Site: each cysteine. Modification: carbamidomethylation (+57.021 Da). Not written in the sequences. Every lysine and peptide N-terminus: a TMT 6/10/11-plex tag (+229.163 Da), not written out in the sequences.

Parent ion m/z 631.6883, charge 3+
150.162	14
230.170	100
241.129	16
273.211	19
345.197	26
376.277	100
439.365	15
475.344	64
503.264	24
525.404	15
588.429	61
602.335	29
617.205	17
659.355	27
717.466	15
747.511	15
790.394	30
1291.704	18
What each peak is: 376.277 = y_1+, 475.344 = y_2+, 588.429 = y_3+, 717.466 = y_4+, 1291.704 = y_9+, 345.197 = b_1+, 503.264 = b_3+, 602.335 = b_4+, 659.355 = b_5+, 790.394 = b_6+, 230.170 = whole tag
Putative IDs:
- DTGVGMTREELVK 0.99
Modifications: only the fixed ones | Formula: C75[13C]8H143N19[15N]2O26S | Intensity explained: 82% | Cleavages seen: 9 of 12 | Source protein: Endoplasmin (HSP90B1, P14625) | Protein positions: 149-161 | Taxon: Homo sapiens | Observed mass: 1892.043 Da | Termini: one end was not made by the enzyme | Order taken from the database: T2-G3, T7-E9

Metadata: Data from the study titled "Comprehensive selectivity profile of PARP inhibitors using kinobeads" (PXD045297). The sample comes from Homo sapiens. Kinobeads competition pull-down with PARP inhibitors (olaparib, talazoparib, niraparib) in a lysate mix of human cell lines and placenta, in a 9-point dose-response with TMT quantification. The aim is to find kinase off-targets of each inhibitor. Experimental condition: material: lysate mix of HEK293, K-562, HepG2 cells and placenta; method: kinobeads pull-down, TMT labelled. enzyme=trypsin.